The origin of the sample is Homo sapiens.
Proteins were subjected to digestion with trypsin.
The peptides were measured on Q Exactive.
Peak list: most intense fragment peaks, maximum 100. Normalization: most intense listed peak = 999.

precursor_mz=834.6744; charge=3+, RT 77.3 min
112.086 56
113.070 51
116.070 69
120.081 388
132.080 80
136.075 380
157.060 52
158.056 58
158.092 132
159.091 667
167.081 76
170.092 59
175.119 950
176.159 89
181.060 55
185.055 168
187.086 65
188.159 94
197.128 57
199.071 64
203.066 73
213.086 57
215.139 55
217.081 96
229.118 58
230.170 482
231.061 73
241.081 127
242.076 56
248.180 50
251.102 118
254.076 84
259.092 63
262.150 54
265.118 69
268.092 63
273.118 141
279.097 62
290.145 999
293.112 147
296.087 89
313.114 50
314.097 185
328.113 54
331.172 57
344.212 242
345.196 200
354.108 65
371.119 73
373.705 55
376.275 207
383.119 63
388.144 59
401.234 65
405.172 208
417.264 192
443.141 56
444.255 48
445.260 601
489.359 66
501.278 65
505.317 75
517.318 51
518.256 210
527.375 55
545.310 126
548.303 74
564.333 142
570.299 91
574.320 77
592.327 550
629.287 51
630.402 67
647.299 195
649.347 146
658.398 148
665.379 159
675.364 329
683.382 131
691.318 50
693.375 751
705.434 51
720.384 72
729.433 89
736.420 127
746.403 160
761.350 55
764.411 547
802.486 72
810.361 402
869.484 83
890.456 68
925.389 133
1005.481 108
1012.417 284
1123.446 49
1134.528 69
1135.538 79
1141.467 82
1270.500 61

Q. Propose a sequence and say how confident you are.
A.
* [TMT6plex]-NTFTAWS[Phospho]DEESDYEIDDR 99%

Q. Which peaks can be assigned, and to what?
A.
- 175.119: y1+
- 290.145: y2+
- 405.172: y3+
- 518.256: y4+
- 647.299: y5+
- 810.361: y6+
- 925.389: y7+
- 1012.417: y8+
- 1141.467: y9+
- 1270.500: y10+
- 344.212: b1+
- 445.260: b2+
- 592.327: b3+
- 693.375: b4+
- 764.411: b5+
- 158.092: y1-NH3+
- 273.118: y2-NH3+
- 388.144: y3-NH3+
- 629.287: y5-H2O+
- 1123.446: y9-H2O+
- 574.320: b3-H2O+
- 675.364: b4-H2O+
- 746.403: b5-H2O+
- 417.264: a2+
- 564.333: a3+
- 665.379: a4+
- 736.420: a5+
- 185.055: internal SD-H2O
- 199.071: internal ES-H2O
- 203.066: internal SD
- 217.081: internal ES
- 229.118: internal ID
- 231.061: internal DD
- 241.081: internal EE-H2O
- 251.102: internal DY-CO
- 259.092: internal EE
- 265.118: internal YE-CO
- 279.097: internal DY
- 293.112: internal YE
- 112.086: imm(R-NH3)
- 120.081: imm(F)
- 136.075: imm(Y)
- 159.091: imm(W)
- 230.170: whole tag

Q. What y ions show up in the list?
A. y1, y2, y3, y4, y5, y6, y7, y8, y9 and y10.

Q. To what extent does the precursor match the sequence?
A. That is an error of -3.9 ppm, since the calculated m/z is 834.6776.

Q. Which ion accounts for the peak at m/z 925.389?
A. m/z 925.389 represents y7+, namely the last 7 residues (DYEIDDR), charge 1+.

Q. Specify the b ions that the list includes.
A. b1, b2, b3, b4 and b5.